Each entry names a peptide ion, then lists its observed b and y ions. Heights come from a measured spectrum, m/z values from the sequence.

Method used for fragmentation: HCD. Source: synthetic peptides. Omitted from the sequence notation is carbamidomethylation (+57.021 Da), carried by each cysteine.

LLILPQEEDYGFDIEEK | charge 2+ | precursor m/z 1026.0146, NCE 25
```text
1. 147.113	1 y1
2. 227.175	47 b2
3. 276.155	4 y2
4. 340.259	90 b3
5. 405.198	5 y3
6. 453.344	18 b4
7. 518.282	3 y4
8. 633.309	4 y5
9. 780.377	2 y6
10. 799.846	100 y13²⁺
11. 807.497	2 b7
12. 837.399	6 y7
13. 856.388	36 y14²⁺
14. 912.931	2 y15²⁺
15. 1000.462	6 y8
16. 1115.489	4 y9
17. 1244.532	5 y10
18. 1373.574	6 y11
19. 1501.633	3 y12
20. 1598.686	82 y13
21. 1711.770	8 y14
22. 1824.854	2 y15
```

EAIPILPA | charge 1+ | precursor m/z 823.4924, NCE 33
```text
1. 187.108	61 y2
2. 201.087	33 b2
3. 300.192	40 y3
4. 314.171	37 b3
5. 411.224	46 b4
6. 510.329	22 y5
7. 524.308	100 b5
8. 637.392	13 b6
```

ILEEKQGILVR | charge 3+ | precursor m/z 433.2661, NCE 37
```text
1. 175.119	39 y1
2. 227.175	9 b2
3. 274.187	14 y2
4. 387.271	36 y3
5. 407.269	12 y7²⁺
6. 471.790	3 y8²⁺
7. 500.355	11 y4
8. 536.311	2 y9²⁺
9. 557.377	100 y5
10. 592.854	4 y10²⁺
11. 685.436	87 y6
12. 798.436	1 b7
13. 813.531	24 y7
14. 942.573	16 y8
15. 1071.616	4 y9
```

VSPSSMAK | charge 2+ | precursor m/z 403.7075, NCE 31
```text
1. 147.113	13 y1
2. 187.108	39 b2
3. 218.150	16 y2
4. 310.657	100 y6²⁺
5. 349.190	9 y3
6. 354.173	5 y7²⁺
7. 436.222	24 y4
8. 523.254	64 y5
9. 620.307	96 y6
10. 707.339	26 y7
```

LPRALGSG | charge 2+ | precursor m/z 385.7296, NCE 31
```text
1. 163.071	26 y2
2. 220.093	4 y3
3. 329.188	9 y7²⁺
4. 367.245	5 b3
5. 438.282	20 b4
6. 551.366	9 b5
7. 560.315	12 y6
8. 608.388	36 b6
9. 657.368	100 y7
10. 695.420	5 b7
```

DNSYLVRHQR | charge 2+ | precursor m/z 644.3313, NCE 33
```text
1. 175.119	28 y1
2. 230.077	9 b2
3. 303.178	6 y2
4. 317.109	8 b3
5. 404.749	2 y6²⁺
6. 440.236	13 y3
7. 480.173	2 b4
8. 486.280	4 y7²⁺
9. 529.796	4 y8²⁺
10. 586.818	100 y9²⁺
11. 596.338	2 y4
12. 695.406	2 y5
13. 848.426	6 b7
14. 985.485	3 b8
15. 1113.544	9 b9
```

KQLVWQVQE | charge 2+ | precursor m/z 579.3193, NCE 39
```text
1. 148.060	62 y1
2. 257.161	23 b2
3. 276.119	43 y2
4. 328.200	19 b5²⁺
5. 370.245	40 b3
6. 375.187	9 y3
7. 392.229	4 b6²⁺
8. 469.313	100 b4
9. 655.393	43 b5
10. 783.451	49 b6
11. 882.520	15 b7
```

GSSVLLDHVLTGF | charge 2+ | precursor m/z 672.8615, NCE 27
```text
1. 145.061	4 b2
2. 166.086	82 y1
3. 223.108	96 y2
4. 232.093	6 b3
5. 324.155	76 y3
6. 331.161	24 b4
7. 437.239	8 y4
8. 444.245	11 b5
9. 557.329	5 b6
10. 672.356	96 b7
11. 673.367	100 y6
12. 788.394	24 y7
13. 809.415	15 b8
14. 901.478	33 y8
15. 908.484	48 b9
16. 1014.562	54 y9
17. 1021.568	90 b10
18. 1113.630	10 y10
19. 1122.615	35 b11
20. 1179.637	17 b12
```

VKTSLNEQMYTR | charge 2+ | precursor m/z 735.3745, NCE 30
```text
1. 175.119	7 y1
2. 228.171	33 b2
3. 276.167	6 y2
4. 329.218	11 b3
5. 439.230	7 y3
6. 529.334	4 b5
7. 570.270	10 y4
8. 685.840	36 y11²⁺
9. 698.329	11 y5
10. 827.372	12 y6
11. 941.415	35 y7
12. 1054.499	16 y8
13. 1141.531	41 y9
14. 1194.582	1 b10
15. 1242.578	100 y10
```

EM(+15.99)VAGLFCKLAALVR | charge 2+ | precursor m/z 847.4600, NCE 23
```text
1. 175.119	56 y1
2. 274.187	21 y2
3. 277.085	52 b2
4. 376.154	32 b3
5. 387.271	17 y3
6. 447.191	20 b4
7. 458.309	35 y4
8. 529.346	38 y5
9. 617.296	42 b6
10. 624.368	27 y11²⁺
11. 642.430	35 y6
12. 659.887	45 y12²⁺
13. 709.421	57 y13²⁺
14. 764.365	17 b7
15. 770.525	16 y7
16. 782.939	38 y14²⁺
17. 930.555	43 y8
18. 1077.624	100 y9
19. 1190.708	31 y10
20. 1247.729	89 y11
21. 1318.766	29 y12
22. 1417.835	19 y13
```

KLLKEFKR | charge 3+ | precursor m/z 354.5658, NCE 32
```text
1. 175.119	40 y1
2. 225.645	18 y3²⁺
3. 242.186	10 b2
4. 303.214	27 y2
5. 354.214	32 y5²⁺
6. 355.270	8 b3
7. 410.756	25 y6²⁺
8. 450.282	52 y3
9. 467.298	16 y7²⁺
10. 579.325	100 y4
11. 707.420	84 y5
12. 759.476	5 b6
13. 820.504	19 y6
```

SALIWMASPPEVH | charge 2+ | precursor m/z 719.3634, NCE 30
```text
1. 156.077	6 y1
2. 159.076	10 b2
3. 255.145	7 y2
4. 272.160	79 b3
5. 385.245	22 b4
6. 481.241	12 y4
7. 571.324	12 b5
8. 578.293	100 y5
9. 665.325	37 y6
10. 702.364	6 b6
11. 736.362	33 y7
12. 860.433	2 b8
13. 867.403	35 y8
14. 1053.482	41 y9
15. 1166.566	6 y10
```

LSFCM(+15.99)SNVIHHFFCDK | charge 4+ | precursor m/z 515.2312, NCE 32
```text
1. 147.113	32 y1
2. 201.123	46 b2
3. 262.140	19 y2
4. 422.170	28 y3
5. 427.187	46 y6²⁺
6. 495.716	74 y7²⁺
7. 508.222	21 b4
8. 552.258	42 y8²⁺
9. 569.239	40 y4
10. 570.911	61 y13³⁺
11. 601.792	52 y9²⁺
12. 619.934	25 y14³⁺
13. 658.814	33 y10²⁺
14. 702.330	100 y11²⁺
15. 716.307	72 y5
16. 775.848	51 y12²⁺
17. 853.366	72 y6
18. 855.863	76 y13²⁺
19. 990.425	46 y7
20. 1103.509	23 y8
```

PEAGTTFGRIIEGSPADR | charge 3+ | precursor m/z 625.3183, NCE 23
```text
1. 175.119	6 y1
2. 227.103	36 b2
3. 298.140	11 b3
4. 355.161	2 b4
5. 456.209	3 b5
6. 458.236	4 y4
7. 459.227	3 b9²⁺
8. 515.769	5 b10²⁺
9. 572.311	6 b11²⁺
10. 585.815	4 y11²⁺
11. 602.289	7 y6
12. 636.833	7 b12²⁺
13. 659.349	8 y12²⁺
14. 708.859	3 b14²⁺
15. 709.873	15 y13²⁺
16. 731.332	8 y7
17. 760.397	8 y14²⁺
18. 788.908	27 y15²⁺
19. 824.426	100 y16²⁺
20. 844.416	2 y8
21. 850.418	5 b17²⁺
22. 888.947	30 y17²⁺
```